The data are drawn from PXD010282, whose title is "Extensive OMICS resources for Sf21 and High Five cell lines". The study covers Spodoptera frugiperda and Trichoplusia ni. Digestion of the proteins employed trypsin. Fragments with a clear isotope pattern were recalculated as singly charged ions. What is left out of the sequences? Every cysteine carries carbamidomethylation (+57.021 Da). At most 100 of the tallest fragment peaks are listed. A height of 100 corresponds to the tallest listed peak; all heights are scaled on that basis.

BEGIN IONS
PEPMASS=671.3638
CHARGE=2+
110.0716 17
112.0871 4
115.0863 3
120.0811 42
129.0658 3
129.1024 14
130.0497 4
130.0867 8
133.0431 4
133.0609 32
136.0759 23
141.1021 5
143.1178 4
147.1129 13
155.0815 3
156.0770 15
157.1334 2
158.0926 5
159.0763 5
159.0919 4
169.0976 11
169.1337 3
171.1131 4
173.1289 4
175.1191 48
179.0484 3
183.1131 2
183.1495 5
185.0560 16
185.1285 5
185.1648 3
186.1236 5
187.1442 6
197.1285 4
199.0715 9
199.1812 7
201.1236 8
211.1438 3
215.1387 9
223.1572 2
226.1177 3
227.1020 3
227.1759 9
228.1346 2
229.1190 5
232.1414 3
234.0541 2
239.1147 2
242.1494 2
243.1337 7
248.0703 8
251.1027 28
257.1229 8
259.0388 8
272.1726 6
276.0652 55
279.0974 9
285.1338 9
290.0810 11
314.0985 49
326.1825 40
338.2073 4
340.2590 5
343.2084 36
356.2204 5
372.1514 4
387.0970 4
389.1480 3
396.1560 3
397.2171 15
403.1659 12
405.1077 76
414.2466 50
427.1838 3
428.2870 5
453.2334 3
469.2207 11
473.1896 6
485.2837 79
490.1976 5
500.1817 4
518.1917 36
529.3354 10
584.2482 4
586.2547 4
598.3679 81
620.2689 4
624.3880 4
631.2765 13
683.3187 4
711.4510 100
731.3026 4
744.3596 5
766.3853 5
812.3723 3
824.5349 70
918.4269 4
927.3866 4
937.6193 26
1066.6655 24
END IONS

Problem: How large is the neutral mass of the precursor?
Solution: M = (m/z − 1.00728) × 2 = 1340.713 Da.

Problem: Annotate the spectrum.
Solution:
mz,ion
175.1191,y1
343.2084,y3
414.2466,y4
485.2837,y5
598.3679,y6
711.4510,y7
824.5349,y8
937.6193,y9
1066.6655,y10
276.0652,b2
405.1077,b3
518.1917,b4
631.2765,b5
744.3596,b6
158.0926,y1-NH3
326.1825,y3-NH3
397.2171,y4-NH3
387.0970,b3-H2O
500.1817,b4-H2O
248.0703,a2
490.1976,a4
141.1021,int AP-CO
157.1334,int LA-CO
169.0976,int AP
185.1285,int LA
199.1812,int LL-CO
215.1387,int EL-CO
227.1759,int LL
243.1337,int EL
290.0810,int CE
338.2073,int ELL-H2O
340.2590,int LLL
356.2204,int ELL
403.1659,int CEL
112.0871,R-NH3 immonium
133.0431,C(cam) immonium

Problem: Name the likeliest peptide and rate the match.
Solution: {"DCELLLLAAPAR": "99%"}

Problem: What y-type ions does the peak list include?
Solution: y1, y3, y4, y5, y6, y7, y8, y9 and y10.

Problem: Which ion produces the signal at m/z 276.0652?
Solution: m/z 276.0652 is labelled b2, which refers to the first 2 residues (DC), charge 1+.

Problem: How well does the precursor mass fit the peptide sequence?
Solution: +0.6 ppm, based on a calculated m/z of 671.3634.